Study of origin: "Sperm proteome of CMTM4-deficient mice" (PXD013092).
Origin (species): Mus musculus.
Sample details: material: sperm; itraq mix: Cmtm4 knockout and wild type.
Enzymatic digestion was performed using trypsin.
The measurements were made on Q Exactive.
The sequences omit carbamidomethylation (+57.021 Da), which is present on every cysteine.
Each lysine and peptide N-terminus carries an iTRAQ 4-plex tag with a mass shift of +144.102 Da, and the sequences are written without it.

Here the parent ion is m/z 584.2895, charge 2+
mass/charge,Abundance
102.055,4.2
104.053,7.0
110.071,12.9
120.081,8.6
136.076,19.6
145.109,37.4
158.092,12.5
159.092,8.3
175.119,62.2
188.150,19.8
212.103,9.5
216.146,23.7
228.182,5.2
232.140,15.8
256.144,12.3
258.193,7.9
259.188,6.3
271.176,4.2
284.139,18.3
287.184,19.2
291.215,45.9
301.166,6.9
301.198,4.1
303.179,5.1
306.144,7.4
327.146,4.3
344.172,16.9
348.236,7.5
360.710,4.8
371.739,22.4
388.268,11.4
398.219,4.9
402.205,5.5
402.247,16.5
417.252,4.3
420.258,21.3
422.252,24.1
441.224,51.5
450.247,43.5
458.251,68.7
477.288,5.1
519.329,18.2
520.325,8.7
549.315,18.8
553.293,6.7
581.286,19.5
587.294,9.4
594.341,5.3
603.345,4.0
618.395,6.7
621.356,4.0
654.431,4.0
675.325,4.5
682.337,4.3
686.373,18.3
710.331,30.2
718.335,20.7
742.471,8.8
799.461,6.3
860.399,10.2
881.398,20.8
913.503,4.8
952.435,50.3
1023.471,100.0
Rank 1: AAYMEPWR
P(correct): 0.99
Modified residues: only the fixed ones; Chemical formula: C51[13C]3H78N13[15N]O13S; Theoretical neutral mass: 1166.5664 Da; Precursor error: -1.7 ppm; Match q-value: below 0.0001; Protein's organism: Mus musculus; Order taken from the database: P6-W7
Matched peaks: 175.119 (y1), 458.251 (y3), 587.294 (y4), 718.335 (y5), 881.398 (y6), 952.435 (y7), 216.146 (b1), 287.184 (b2), 450.247 (b3), 581.286 (b4), 710.331 (b5), 158.092 (y1-NH3), 344.172 (y2-NH3), 441.224 (y3-NH3), 188.150 (a1), 259.188 (a2), 422.252 (a3), 553.293 (a4), 682.337 (a5), 256.144 (internal-PW-CO), 284.139 (internal-PW), 102.055 (imm. E), 104.053 (imm. M), 136.076 (imm. Y), 159.092 (imm. W), 145.109 (whole tag)